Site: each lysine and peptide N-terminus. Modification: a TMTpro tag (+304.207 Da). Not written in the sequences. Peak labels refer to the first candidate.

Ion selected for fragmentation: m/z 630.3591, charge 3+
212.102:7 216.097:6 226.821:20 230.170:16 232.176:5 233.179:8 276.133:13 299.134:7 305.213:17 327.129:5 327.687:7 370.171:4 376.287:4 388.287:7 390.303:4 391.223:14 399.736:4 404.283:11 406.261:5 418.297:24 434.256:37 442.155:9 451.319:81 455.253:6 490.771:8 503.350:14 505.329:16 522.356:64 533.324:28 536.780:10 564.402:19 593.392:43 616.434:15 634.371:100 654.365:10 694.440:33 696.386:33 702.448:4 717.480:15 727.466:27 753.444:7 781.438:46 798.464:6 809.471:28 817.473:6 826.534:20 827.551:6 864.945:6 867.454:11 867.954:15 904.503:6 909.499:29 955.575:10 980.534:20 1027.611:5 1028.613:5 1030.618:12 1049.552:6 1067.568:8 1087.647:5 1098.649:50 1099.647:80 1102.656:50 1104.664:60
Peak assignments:
305.213  tag ion
390.303  a1
418.297  b1
451.319  y1
505.329  b2
522.356  y2
593.392  y3
634.371  b3
694.440  y4
753.444  a4
781.438  b4
909.499  b5
980.534  b6
1049.552  b7-H2O
1067.568  b7
Peptide matches: {"ISEFQASQTAAK": "very strong, 99%"}
Error: +0.2 ppm; From protein: Uncharacterized protein (Bd0161, Q6MRC7); Residues the ladder does not order: none
Likely co-fragmented peptide: LQGVDSVMTPPERR (3+, m/z 630.35): y5 654.365, b4 702.448, b5 817.473, b6 904.503

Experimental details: Sample species: Bdellovibrio bacteriovorus HD100. Conditions of this sample: strain: HD100 and K-12 MG1655; material: cell pellet; genotype: wild type; medium: Ca/HEPES buffer. Digestion: trypsin. Acquisition was done on Orbitrap Fusion Lumos.